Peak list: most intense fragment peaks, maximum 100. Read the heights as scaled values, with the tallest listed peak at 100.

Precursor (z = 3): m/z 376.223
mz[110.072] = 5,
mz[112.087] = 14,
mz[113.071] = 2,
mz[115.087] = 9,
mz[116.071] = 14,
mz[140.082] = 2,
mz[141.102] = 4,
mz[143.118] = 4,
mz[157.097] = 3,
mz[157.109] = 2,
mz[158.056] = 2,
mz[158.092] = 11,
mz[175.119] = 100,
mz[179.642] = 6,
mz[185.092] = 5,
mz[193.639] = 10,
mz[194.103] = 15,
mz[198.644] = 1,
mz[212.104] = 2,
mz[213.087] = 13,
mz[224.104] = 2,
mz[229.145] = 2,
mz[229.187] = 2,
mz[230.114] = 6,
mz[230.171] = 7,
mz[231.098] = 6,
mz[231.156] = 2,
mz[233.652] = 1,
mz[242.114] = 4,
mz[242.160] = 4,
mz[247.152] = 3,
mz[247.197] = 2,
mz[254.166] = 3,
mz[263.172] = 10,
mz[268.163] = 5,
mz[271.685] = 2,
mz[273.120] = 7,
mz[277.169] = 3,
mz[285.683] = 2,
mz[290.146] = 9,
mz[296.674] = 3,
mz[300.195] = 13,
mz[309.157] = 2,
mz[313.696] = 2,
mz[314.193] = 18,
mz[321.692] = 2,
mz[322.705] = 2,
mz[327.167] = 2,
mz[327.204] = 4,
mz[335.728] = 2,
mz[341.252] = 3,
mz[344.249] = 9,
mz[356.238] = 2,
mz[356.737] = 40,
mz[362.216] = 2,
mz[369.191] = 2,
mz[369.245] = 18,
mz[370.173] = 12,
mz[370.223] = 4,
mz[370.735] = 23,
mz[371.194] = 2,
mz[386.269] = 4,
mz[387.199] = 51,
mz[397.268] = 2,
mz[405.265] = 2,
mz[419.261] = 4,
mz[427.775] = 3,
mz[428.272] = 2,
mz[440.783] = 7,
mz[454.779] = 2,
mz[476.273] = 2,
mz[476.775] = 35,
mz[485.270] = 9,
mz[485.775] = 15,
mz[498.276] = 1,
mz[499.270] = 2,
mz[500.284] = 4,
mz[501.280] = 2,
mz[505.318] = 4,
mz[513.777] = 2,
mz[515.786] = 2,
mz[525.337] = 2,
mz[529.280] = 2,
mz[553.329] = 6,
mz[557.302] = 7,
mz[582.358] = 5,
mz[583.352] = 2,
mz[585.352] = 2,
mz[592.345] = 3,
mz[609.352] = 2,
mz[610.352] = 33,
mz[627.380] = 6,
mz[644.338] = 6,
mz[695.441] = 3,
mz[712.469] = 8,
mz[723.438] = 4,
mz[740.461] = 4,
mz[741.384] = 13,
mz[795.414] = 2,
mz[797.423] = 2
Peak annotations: y1 at 175.119 | y2 at 290.146 | y3 at 387.199 | y3²⁺ at 194.103 | y4 at 500.284 | y5 at 557.302 | y6 at 644.338 | y7 at 741.384 | y7²⁺ at 371.194 | b1 at 386.269 | b1²⁺ at 193.639 | b3²⁺ at 285.683 | b4 at 627.380 | b4²⁺ at 314.193 | b5 at 740.461 | b5²⁺ at 370.735 | b6²⁺ at 419.261 | b7²⁺ at 476.775 | y1-H2O at 157.109 | y1-NH3 at 158.092 | y2-NH3 at 273.120 | y3-H2O at 369.191 | y3-NH3 at 370.173 | b2-NH3²⁺ at 233.652 | b3-NH3 at 553.329 | b3-NH3²⁺ at 277.169 | b4-NH3 at 610.352 | b5-NH3 at 723.438 | a5 at 712.469 | precursor-H2O³⁺ at 370.223 | internal PS-CO at 157.097 | internal PS at 185.092 | internal PD at 213.087 | internal PSG-H2O at 224.104 | internal PSG at 242.114 | imm. R-NH3 at 112.087 | tag ion at 230.171
Best match: [TMT6plex]-RPSGIPDR [confident, 99%]
Chemical formula: C45[13C]4H84N15[15N]O14
Calculated mass: 1125.6457 Da
Matched intensity: 62%
Bond coverage: 7 of 7
Measured neutral mass: 1125.647 Da
Residues the ladder does not order: none

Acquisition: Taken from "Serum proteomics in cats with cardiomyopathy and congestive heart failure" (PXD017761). Sample: Felis catus. Conditions of this sample: material: serum. The digestion used trypsin. Acquisition was done on Q Exactive.